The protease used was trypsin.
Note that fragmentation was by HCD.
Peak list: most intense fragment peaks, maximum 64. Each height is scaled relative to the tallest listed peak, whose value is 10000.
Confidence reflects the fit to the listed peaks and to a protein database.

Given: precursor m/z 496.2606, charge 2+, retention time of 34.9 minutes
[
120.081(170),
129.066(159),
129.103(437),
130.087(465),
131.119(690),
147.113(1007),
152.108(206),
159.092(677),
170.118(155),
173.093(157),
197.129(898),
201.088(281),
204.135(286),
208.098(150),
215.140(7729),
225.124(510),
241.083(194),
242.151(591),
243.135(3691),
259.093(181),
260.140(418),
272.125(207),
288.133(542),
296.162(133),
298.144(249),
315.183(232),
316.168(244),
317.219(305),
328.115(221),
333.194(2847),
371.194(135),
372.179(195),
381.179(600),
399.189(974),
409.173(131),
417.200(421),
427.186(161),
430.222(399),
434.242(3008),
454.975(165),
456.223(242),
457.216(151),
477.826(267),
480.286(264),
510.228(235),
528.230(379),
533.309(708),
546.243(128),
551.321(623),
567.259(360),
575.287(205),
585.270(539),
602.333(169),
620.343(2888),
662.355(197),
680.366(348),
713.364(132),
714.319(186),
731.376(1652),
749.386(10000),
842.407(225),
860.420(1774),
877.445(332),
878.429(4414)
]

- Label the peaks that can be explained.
  y1 +K 147.11
y2 +W 333.19
y3 +T 434.24
y4 +V 533.31
y5 +S 620.34
y6 +E 749.39
y7 +Q[Deamidated] 878.43
b2 +LQ[Deamidated] 243.14
b3 +E 372.18
y1-18 129.10
y1-17 130.09
y2-18 315.18
y2-17 316.17
y5-18 602.33
y6-18 731.38
y7-18 860.42
b2-18 225.12
a2 215.14
internal Q[Deamidated]E-18 241.08
internal Q[Deamidated]E 259.09
internal TW-28 260.14
internal TW 288.13
internal ESVT 417.20
imm. W 159.09

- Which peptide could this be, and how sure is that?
  * LQ[Deamidated]ESVTWK (prob. 99%)